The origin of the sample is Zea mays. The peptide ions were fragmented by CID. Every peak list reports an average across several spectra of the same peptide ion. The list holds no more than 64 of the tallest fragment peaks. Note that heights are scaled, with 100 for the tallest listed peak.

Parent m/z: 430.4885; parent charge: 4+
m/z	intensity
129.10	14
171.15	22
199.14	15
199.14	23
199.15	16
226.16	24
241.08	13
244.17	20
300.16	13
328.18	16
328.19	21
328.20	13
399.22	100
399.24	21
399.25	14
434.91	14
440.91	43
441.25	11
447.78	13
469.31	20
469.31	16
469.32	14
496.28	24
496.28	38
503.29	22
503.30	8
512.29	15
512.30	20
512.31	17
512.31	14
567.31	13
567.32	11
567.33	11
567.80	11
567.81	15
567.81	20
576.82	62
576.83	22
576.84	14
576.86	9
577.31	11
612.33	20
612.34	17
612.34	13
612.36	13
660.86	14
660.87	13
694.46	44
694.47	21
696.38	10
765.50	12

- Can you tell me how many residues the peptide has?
  The peptide has 16 residues.

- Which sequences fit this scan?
  VVEAPAEEEAPKPKPK - secure

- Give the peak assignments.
  399.22 (b4), 576.82 (y10^2+), 694.46 (y6), 440.91 (y12^3+), 226.16 (y2-H2O), 496.28 (b5), 199.14 (b2), 171.15 (a2), 503.29 (y9-H2O^2+), 328.19 (b3), 469.31 (y4), 612.33 (y11^2+), 512.30 (y9^2+), 244.17 (y2), 567.81 (y10-H2O^2+), 660.86 (y12^2+), 129.10 (y1-H2O), 567.31 (b6), 447.78 (y8^2+), 300.16 (int(VEA)), 765.50 (y7)

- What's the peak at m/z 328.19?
  m/z 328.19, ion b3, the first 3 residues (VVE), charge 1+.

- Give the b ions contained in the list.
  b2, b3, b4, b5 and b6.

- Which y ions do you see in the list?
  y2, y4, y6, y7, y8, y9, y10, y11 and y12.